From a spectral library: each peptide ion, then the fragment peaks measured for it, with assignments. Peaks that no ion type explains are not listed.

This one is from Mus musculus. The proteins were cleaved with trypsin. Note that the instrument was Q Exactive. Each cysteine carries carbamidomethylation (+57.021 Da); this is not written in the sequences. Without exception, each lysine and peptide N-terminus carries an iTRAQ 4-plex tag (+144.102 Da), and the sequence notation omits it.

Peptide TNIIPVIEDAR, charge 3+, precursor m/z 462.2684
102.055 3 immonium E
112.087 2 immonium R-NH3
145.109 10 cleaved tag
158.092 14 y1-NH3
169.134 35 int PV-CO
175.119 37 y1
197.129 20 int PV
215.139 3 int IE-CO
218.162 3 a1
229.129 6 y2-NH3
243.134 3 int IE
246.156 91 b1
310.212 5 int IPV
332.205 2 a2
342.190 2 b2-H2O
344.157 5 y3-NH3
358.160 4 int IED
360.200 71 b2
361.182 12 y3
439.255 3 int PVIE
445.289 54 a3
472.213 2 y4-H2O
473.200 3 y4-NH3
473.284 100 b3
490.225 13 y4
554.281 3 int PVIED
569.342 4 b4-NH3
586.283 2 y5-NH3
586.368 22 b4
603.310 39 y5
685.351 5 y6-NH3
702.379 14 y6
782.402 4 y7-NH3
799.431 64 y7
Probability: 0.95
Not ruled out: TNIIPVLEDAR | 0.05

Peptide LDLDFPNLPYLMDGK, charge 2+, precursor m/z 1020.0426
120.080 4 immonium F
136.075 5 immonium Y
145.109 17 cleaved tag
212.102 16 int PN
229.118 3 int DL
230.197 4 a1
233.128 12 int PY-CO
258.192 5 b1
261.122 13 int PY
291.215 15 y1
325.186 10 int PNL
348.236 67 y2
359.171 4 int FPN
373.220 59 b2
374.206 9 int LPY
458.310 7 a3
463.262 16 y3
486.305 19 b3
594.304 14 y4
601.331 100 b4
620.275 5 int PYLMD
707.388 13 y5
720.407 4 a5
748.399 16 b5
870.450 5 y6
949.493 6 y7-H2O
967.503 34 y7
1072.587 4 b8
1080.584 4 y8
Probability: 0.99

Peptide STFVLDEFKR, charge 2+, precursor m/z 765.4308
120.081 13 immonium F
145.109 67 cleaved tag
158.092 9 y1-NH3
175.119 68 y1
204.146 28 a1
221.129 4 int TF-CO
229.118 4 int LD
232.141 43 b1
249.123 4 int TF
305.194 11 a2
315.178 19 b2-H2O
333.189 38 b2
430.288 10 y2-NH3
447.317 10 y2
452.262 60 a3
462.248 19 b3-H2O
480.257 73 b3
531.304 7 int EFK-H2O
549.315 19 int EFK
551.332 15 a4
577.357 12 y3-NH3
579.327 45 b4
594.384 33 y3
664.342 7 int DEFK
692.409 5 b5
705.419 10 y4-H2O
706.404 18 y4-NH3
723.427 100 y4
807.435 16 b6
821.427 15 y5-NH3
838.454 40 y5
934.512 14 y6-NH3
951.538 62 y6
1033.583 6 y7-NH3
1050.606 43 y7
1180.643 5 y8-NH3
1197.675 29 y8
1281.700 5 y9-NH3
1298.724 29 y9
Probability: 0.99